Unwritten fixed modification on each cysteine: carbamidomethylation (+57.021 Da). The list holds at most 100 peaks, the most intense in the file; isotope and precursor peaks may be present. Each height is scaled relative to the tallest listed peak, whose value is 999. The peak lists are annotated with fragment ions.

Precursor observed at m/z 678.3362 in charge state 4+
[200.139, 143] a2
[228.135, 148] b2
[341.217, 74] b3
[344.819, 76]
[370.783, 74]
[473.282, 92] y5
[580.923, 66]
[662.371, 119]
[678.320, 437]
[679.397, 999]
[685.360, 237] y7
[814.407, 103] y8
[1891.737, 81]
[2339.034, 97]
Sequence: NLIPFLDM(+15.99)AYQGFAEGIEPDGAAVR 60%
Measured neutral mass: 2709.316 Da

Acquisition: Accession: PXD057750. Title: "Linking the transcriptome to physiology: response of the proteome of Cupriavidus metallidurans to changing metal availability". Taxonomy: Cupriavidus metallidurans CH34. Sample details: medium: Tris-buffered mineral salt medium with sodium gluconate. Proteolysis: trypsin. Spectra from Orbitrap Exploris 480, fragmentation method HCD.